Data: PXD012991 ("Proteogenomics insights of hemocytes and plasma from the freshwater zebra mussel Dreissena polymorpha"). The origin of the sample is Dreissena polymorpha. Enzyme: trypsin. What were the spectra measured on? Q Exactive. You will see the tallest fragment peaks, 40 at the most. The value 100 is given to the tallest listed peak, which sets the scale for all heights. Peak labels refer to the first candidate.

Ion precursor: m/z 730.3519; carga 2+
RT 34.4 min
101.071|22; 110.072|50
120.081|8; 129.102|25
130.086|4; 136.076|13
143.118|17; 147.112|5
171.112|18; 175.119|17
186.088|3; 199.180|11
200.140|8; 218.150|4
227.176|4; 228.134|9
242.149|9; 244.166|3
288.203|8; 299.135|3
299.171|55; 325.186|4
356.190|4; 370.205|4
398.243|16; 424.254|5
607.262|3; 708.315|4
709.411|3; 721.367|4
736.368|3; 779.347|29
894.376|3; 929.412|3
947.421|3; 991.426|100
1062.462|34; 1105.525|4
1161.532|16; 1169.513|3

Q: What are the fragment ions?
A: [(101.071, "Imm-Q"), (143.118, "a2"), (171.112, "b2"), (175.119, "y1"), (200.140, "QV-CO internal"), (228.134, "QV internal"), (242.149, "IQ internal"), (299.171, "b3"), (398.243, "b4"), (607.262, "y5"), (708.315, "y6"), (779.347, "y7"), (894.376, "y8"), (991.426, "y9"), (1062.462, "y10"), (1161.532, "y11")]

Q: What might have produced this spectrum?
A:
* GIQVAPDATGNTC(cam)R (confidence 0.99)

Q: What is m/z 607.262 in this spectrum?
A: The signal at m/z 607.262 is annotated y5: the last 5 residues (GNTCR), charge 1+.

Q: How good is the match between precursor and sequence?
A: Expected m/z 730.3515; deviation +0.5 ppm.

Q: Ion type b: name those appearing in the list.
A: b2, b3 and b4.

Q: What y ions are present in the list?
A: y1, y5, y6, y7, y8, y9, y10 and y11.